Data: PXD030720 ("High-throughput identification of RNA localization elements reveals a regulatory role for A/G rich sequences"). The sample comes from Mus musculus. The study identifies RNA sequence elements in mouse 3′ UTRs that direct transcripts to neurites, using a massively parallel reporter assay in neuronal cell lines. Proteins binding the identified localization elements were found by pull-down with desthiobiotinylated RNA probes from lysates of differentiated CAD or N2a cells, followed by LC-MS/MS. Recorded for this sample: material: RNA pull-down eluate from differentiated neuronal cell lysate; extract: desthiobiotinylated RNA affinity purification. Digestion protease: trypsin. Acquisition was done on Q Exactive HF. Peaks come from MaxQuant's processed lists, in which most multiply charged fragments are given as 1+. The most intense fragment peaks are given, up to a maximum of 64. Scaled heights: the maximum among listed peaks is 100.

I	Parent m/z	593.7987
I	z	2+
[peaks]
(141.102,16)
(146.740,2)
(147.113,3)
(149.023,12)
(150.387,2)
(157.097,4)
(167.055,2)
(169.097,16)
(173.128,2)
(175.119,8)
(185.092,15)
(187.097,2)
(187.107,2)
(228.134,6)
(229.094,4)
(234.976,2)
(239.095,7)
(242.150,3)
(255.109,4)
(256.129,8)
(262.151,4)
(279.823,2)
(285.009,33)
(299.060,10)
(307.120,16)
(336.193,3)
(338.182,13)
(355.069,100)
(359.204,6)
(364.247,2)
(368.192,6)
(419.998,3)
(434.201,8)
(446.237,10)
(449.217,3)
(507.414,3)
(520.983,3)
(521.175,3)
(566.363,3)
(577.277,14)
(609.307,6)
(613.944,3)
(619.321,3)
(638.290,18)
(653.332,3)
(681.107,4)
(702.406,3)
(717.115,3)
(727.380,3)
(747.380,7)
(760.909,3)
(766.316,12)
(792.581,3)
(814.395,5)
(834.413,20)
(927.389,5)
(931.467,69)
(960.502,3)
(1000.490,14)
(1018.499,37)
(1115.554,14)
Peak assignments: 175.119: y1 +R | 262.151: y2 +S | 359.204: y3 +P | 446.237: y4 +S | 577.277: y5 +M | 747.380: y7 +GL | 834.413: y8 +S | 931.467: y9 +P | 1018.499: y10 +S | 1115.554: y11 +P | 169.097: b2 +AP | 256.129: b3 +S | 1000.490: y10-H2O | 141.102: a2 | 228.134: a3 | 157.097: internal PS-CO | 185.092: internal PS
Match: APSPSGLMSPSR
Est. probability: 99%
Other contenders: none
Modifications: none; Elemental formula: C49H83N15O17S; Mass error: +1.4 ppm; Bonds covered: 10 of 11; From protein: Calmodulin-regulated spectrin-associated protein 3 (Camsap3, Q80VC9); Location: 1075-1086; Species: Mus musculus; Order not shown by the fragments: G6-L7